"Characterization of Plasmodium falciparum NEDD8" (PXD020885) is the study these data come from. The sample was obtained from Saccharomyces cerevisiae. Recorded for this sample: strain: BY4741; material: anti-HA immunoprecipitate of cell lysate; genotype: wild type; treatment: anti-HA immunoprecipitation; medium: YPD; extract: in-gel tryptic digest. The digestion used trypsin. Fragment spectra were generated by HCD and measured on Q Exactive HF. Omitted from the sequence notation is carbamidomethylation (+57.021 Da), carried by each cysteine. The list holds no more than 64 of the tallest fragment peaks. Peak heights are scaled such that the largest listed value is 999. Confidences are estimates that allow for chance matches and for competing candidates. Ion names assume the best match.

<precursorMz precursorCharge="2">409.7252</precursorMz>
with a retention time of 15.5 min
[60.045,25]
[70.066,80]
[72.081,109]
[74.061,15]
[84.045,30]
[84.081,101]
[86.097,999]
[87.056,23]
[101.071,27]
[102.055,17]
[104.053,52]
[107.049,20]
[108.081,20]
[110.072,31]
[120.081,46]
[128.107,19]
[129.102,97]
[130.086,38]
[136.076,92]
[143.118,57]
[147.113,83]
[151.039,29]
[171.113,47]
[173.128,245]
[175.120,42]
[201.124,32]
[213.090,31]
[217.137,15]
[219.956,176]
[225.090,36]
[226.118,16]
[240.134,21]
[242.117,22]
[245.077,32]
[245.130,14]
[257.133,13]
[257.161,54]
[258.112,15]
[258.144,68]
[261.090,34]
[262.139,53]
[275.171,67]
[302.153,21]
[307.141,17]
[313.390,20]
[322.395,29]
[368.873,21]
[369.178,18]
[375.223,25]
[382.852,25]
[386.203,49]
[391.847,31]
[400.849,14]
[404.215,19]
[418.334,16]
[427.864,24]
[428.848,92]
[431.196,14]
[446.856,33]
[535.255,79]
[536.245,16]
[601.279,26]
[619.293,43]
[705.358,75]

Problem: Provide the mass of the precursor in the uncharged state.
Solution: 817.436 Da, obtained as 2 × (m/z − 1.00728).

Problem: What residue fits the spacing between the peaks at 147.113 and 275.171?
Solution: The residue matching the gap of 128.058 is glutamine (Q), residue mass 128.059.

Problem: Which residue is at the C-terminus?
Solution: K = lysine.

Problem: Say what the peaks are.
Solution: 147.113 [y1 +K]; 275.171 [y2 +Q]; 404.215 [y3 +E]; 535.255 [y4 +M]; 705.358 [y6 +GI]; 171.113 [b2 +LG]; 129.102 [y1-H2O]; 130.086 [y1-NH3]; 257.161 [y2-H2O]; 258.144 [y2-NH3]; 386.203 [y3-H2O]; 143.118 [a2]; 217.137 [internal IM-CO]; 245.130 [internal IM]; 261.090 [internal ME]; 302.153 [internal GIM]; 431.196 [internal GIME]; 84.045 [Imm-E-H2O]; 84.081 [Imm-K-NH3]; 86.097 [Imm-L/I]; 101.071 [Imm-Q]; 102.055 [Imm-E]; 104.053 [Imm-M]

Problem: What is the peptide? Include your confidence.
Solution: LGIMEQK
Assignment confidence: near certain
Other contenders: none close

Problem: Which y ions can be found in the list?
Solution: y1, y2, y3, y4 and y6.

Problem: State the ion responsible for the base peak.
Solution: The ion at m/z 86.097 is Imm-L/I, corresponding to the immonium ion of leucine or isoleucine.